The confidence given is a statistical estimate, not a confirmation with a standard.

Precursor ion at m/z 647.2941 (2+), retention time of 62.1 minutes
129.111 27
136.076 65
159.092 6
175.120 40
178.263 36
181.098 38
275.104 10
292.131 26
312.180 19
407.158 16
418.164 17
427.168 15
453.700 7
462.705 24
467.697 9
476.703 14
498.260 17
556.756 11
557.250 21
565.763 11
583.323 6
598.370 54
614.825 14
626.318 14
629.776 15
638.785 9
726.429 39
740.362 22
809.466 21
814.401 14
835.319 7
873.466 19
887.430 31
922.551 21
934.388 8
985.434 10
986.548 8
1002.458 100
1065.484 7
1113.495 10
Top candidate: YQDFNQWHR
Assignment confidence: 0.99
Close rivals: n/a
PTMs: none; Molecular formula: C59H76N18O16; Share of listed intensity explained: 51%; Organism: Rhizobium etli; Precursor neutral mass: 1292.574 Da; Stretches of unproven order: none
Annotated peaks:
136.076	Imm-Y
159.092	Imm-W
175.120	y1
275.104	b2-17
292.131	b2
312.180	y2
407.158	b3
498.260	y3
556.756	y8-18^2
557.250	y8-17^2
565.763	y8^2
626.318	y4
638.785	precursor-17^2
740.362	y5
887.430	y6
985.434	y7-17
1002.458	y7
1113.495	y8-17
Probable second peptide in the scan: ASHEHGM[+15.9949]SVLM[+15.9949]GAPNIVR, 3+, precursor 646.65. Ions: y5 598.370, y7 726.429, y8 873.466, y9 986.548, b10 1065.484

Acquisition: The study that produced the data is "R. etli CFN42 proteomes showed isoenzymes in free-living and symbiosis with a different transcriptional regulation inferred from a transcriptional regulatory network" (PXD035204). The sample was taken from Rhizobium etli CFN 42. Conditions of this sample: strain: CFN42; material: bacteroids from root nodules; setting: symbiosis with Phaseolus vulgaris; time: 18 days post-inoculation. The digestion used trypsin. Instrument: LTQ; fragmentation: HCD.